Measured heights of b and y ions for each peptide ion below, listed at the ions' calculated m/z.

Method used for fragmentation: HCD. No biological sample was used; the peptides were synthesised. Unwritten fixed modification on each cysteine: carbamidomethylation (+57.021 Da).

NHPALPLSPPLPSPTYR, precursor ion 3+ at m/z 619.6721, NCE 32
[
#1 514.282 100 <y9++>
#2 720.367 86 <y6>
#3 930.504 49 <y8>
#4 533.283 48 <b5>
#5 252.109 21 <b2>
#6 830.452 19 <b8>
#7 1027.557 14 <y9>
#8 536.283 10 <y4>
#9 360.687 10 <y6++>
#10 833.452 10 <y7>
#11 420.199 9 <b4>
#12 743.420 8 <b7>
#13 315.672 7 <b6++>
#14 465.756 5 <y8++>
#15 623.315 5 <y5>
#16 175.119 2 <y1>
#17 1114.589 2 <y10>
#18 464.256 2 <b9++>
#19 803.454 2 <y15++>
#20 417.229 1 <y7++>
]

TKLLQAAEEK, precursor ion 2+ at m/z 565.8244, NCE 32
[
#1 901.499 100 <y8>
#2 230.150 65 <b2>
#3 788.415 61 <y7>
#4 343.234 35 <b3>
#5 675.331 33 <y6>
#6 547.272 29 <y5>
#7 515.301 24 <y9++>
#8 276.155 20 <y2>
#9 147.113 18 <y1>
#10 476.235 14 <y4>
#11 456.318 11 <b4>
#12 405.198 9 <y3>
#13 855.493 7 <b8>
#14 984.536 3 <b9>
#15 584.377 3 <b5>
#16 655.414 2 <b6>
#17 726.451 1 <b7>
#18 1029.594 1 <y9>
]

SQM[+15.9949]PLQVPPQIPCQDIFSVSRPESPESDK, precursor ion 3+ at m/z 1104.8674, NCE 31
[
#1 1257.103 100 <y22++>
#2 216.098 55 <b2>
#3 363.133 40 <b3>
#4 1039.478 28 <y18++>
#5 800.397 25 <b7>
#6 575.267 14 <y5>
#7 573.270 14 <b5>
#8 888.395 14 <y8>
#9 701.329 14 <b6>
#10 1131.528 12 <y10>
#11 1208.576 12 <y21++>
#12 1317.628 11 <y12>
#13 662.299 11 <y6>
#14 349.172 9 <y3>
#15 1464.697 9 <y13>
#16 1096.020 8 <y19++>
#17 460.186 7 <b4>
#18 1230.596 6 <y11>
#19 147.113 5 <y1>
]

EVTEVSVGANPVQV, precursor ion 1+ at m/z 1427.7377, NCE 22
[
#1 986.479 100 <b10>
#2 684.367 86 <y7>
#3 870.468 54 <y9>
#4 442.266 49 <y4>
#5 556.309 49 <y5>
#6 872.436 38 <b9>
#7 783.436 31 <y8>
#8 1182.600 31 <b12>
#9 1310.659 27 <b13>
#10 744.377 16 <b7>
#11 558.277 14 <b5>
#12 1199.627 13 <y12>
#13 801.399 11 <b8>
#14 645.309 8 <b6>
#15 1083.532 7 <b11>
#16 1098.579 5 <y11>
#17 459.209 3 <b4>
#18 246.145 3 <y2>
]

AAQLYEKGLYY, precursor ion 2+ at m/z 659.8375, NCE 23
[
#1 974.531 100 <b9>
#2 935.451 81 <y7>
#3 345.145 73 <y2>
#4 271.140 59 <b3>
#5 182.081 57 <y1>
#6 1048.535 55 <y8>
#7 136.074 55 <imm(Y)>
#8 1137.594 49 <b10>
#9 772.388 30 <y6>
#10 588.800 27 <y9++>
#11 384.224 26 <b4>
#12 569.301 15 <b10++>
#13 547.287 13 <b5>
#14 643.345 13 <y5>
#15 861.446 12 <b8>
#16 143.081 10 <b2>
#17 676.330 8 <b6>
#18 487.769 7 <b9++>
#19 1176.594 5 <y9>
#20 624.319 3 <y10++>
#21 431.227 3 <b8++>
#22 804.425 2 <b7>
#23 515.250 1 <y4>
#24 468.229 1 <y7++>
]

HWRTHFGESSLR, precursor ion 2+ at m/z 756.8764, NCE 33
[
#1 175.119 100 <y1>
#2 1033.506 76 <y9>
#3 462.267 56 <y4>
#4 324.146 50 <b2>
#5 688.347 42 <y11++>
#6 595.307 36 <y10++>
#7 613.279 29 <b10++>
#8 1051.486 29 <b8>
#9 932.458 28 <y8>
#10 795.400 28 <y7>
#11 480.247 23 <b3>
#12 526.246 23 <b8++>
#13 1338.634 23 <b11>
#14 718.353 22 <b5>
#15 648.331 21 <y6>
#16 669.821 14 <b11++>
#17 569.763 12 <b9++>
#18 288.203 12 <y2>
#19 865.422 9 <b6>
#20 581.294 9 <b4>
#21 461.725 8 <b7++>
]